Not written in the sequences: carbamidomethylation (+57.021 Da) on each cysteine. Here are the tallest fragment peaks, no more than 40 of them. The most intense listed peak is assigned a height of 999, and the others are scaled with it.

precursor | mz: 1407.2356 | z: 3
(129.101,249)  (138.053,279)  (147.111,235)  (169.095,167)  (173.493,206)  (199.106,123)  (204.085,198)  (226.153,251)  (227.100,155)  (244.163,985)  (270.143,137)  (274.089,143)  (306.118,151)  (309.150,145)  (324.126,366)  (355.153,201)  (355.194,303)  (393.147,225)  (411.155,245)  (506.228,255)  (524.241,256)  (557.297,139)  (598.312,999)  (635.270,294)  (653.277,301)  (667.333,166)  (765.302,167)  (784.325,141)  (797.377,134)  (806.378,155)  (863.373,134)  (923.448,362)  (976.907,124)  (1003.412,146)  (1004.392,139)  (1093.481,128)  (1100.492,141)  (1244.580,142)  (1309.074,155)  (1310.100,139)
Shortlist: no peptide assigned
Neutral mass: 4218.685 Da

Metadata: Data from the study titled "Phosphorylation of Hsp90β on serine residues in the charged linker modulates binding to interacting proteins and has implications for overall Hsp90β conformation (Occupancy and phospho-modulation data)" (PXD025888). This one is from Homo sapiens. The peptides were measured on Orbitrap Fusion.